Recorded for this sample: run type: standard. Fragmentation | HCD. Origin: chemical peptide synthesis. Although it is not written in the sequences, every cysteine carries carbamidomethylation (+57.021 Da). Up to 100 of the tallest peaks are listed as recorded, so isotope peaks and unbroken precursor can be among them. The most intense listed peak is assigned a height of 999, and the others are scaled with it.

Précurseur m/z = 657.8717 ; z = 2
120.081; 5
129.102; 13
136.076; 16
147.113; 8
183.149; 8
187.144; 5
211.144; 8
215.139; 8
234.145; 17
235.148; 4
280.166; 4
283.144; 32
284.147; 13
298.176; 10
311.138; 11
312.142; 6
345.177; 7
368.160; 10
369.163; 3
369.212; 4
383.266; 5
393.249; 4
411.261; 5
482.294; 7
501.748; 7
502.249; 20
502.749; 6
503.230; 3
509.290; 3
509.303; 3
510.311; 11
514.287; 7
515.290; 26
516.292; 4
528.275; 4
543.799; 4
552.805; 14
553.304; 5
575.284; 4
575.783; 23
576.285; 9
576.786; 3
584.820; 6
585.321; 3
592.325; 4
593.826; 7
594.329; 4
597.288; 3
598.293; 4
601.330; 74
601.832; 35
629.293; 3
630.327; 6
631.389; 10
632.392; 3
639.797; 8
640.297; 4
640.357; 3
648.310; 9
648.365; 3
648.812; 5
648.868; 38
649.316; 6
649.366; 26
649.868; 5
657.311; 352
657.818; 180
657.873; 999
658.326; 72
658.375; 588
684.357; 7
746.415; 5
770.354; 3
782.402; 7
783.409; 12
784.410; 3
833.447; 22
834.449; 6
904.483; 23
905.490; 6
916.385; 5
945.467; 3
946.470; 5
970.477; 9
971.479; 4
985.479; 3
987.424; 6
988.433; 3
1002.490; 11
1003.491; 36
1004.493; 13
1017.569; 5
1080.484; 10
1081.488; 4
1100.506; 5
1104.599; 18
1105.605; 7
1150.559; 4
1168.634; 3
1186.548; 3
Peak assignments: 147.113: y1 +K, 631.389: y5, 746.415: y6 +D, 833.447: y7 +S, 904.483: y8 +A, 1017.569: y9 +L, 509.290: y9^2+, 1104.599: y10 +S, 552.805: y10^2+, 601.330: y11^2+ +P, 211.144: b2 +LP, 298.176: b3 +S, 411.261: b4 +L, 482.294: b5 +A, 684.357: b7 +SD, 528.275: b10^2+ +SQR, 1168.634: b11 +L, 584.820: b11^2+, 129.102: y1-H2O, 543.799: y10-H2O^2+, 592.325: y11-H2O^2+, 280.166: b3-H2O, 393.249: b4-H2O, 183.149: a2, 383.266: a4, 648.868: precursor-H2O^2+, 657.873: precursor^2+, 369.212: PSLA internal, 553.304: y10^2+ 13C, 585.321: b11^2+ 13C, 601.832: y11^2+ 13C, 632.392: y5 13C, 649.366: precursor-H2O^2+ 13C, 649.868: precursor-H2O^2+ 13C2, 658.375: precursor^2+ 13C, 834.449: y7 13C, 905.490: y8 13C, 1105.605: y10 13C
Peptide matches: {"LPSLASDSQRLK": "99%"}
Elemental formula: C56H99N17O19
Calculated mass: 1313.7303 Da
Precursor error: -1.1 ppm
Matched intensity: 65%
Observed mass: 1313.729 Da